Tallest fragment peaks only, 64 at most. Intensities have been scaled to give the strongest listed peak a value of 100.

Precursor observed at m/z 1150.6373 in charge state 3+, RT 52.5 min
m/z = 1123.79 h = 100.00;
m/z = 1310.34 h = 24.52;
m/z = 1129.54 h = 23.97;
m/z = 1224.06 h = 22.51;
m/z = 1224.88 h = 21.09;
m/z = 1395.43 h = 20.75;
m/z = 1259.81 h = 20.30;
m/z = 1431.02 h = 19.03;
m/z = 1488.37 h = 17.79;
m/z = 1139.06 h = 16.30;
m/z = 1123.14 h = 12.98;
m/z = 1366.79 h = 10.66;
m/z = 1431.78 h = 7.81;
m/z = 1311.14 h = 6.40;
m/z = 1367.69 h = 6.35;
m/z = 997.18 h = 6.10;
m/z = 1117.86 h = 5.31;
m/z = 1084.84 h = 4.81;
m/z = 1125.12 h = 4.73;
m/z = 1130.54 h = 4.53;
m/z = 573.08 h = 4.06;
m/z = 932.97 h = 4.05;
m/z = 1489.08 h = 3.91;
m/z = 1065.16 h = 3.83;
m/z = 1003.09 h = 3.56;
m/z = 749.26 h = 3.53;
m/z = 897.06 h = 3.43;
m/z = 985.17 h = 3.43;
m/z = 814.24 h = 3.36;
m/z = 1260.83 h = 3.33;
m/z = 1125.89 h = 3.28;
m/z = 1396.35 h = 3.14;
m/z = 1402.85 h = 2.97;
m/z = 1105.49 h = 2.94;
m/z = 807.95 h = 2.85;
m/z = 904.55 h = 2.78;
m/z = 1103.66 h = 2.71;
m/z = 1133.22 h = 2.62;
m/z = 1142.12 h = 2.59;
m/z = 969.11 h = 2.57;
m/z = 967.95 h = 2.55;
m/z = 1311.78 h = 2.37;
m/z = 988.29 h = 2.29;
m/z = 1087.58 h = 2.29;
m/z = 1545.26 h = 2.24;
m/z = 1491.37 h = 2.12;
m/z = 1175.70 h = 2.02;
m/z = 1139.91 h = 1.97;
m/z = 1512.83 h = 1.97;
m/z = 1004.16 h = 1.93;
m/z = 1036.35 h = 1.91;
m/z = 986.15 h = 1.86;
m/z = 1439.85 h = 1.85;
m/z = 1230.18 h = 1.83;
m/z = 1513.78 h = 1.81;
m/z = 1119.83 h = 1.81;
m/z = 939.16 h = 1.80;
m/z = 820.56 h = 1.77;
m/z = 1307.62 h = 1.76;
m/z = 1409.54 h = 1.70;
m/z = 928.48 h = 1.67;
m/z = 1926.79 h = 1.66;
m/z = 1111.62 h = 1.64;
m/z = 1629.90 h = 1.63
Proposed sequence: QAM(ox)KDAGLTAPEIDEIILVGGSTRIPAVIEAVR, 99%
Modified residues: oxidation on M3
Precursor error: +8.7 ppm
Share of listed intensity explained: 55%
Bond coverage: 12 of 32
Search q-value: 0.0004
Protein: Chaperone protein DnaK (dnaK, A0A2T5ILN3)
Position in protein: 293-325
Measured neutral mass: 3448.890 Da
Order not shown by the fragments: Q1-K4, E12-D14, I16-G21, S22-T23, R24-R33
Fragment matches:
| m/z | ion |
|---|---|
| 1123.79 | y10 |
| 1311.78 | y12 |
| 932.97 | y18^2 |
| 997.18 | y19^2 |
| 1175.70 | y22^2 |
| 1224.06 | y23^2 |
| 1259.81 | y24^2 |
| 1310.34 | y25^2 |
| 1366.79 | y26^2 |
| 1395.43 | y27^2 |
| 1431.02 | y28^2 |
| 1488.37 | y29^2 |
| 988.29 | y19-H2O^2 |
| 904.55 | a9 |

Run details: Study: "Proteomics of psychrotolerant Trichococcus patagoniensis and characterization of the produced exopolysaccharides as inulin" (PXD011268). The biological source of the sample is Trichococcus patagoniensis. Conditions of this sample: strain: DSM 18806T; material: cells; treatment: growth at 30 °C; extract: French press lysate, in-gel tryptic digest; fraction: gel slice a. The proteins underwent trypsin digestion. MS/MS on LTQ Orbitrap, fragmentation by CID. Fragment m/z values are accurate only to about 0.5.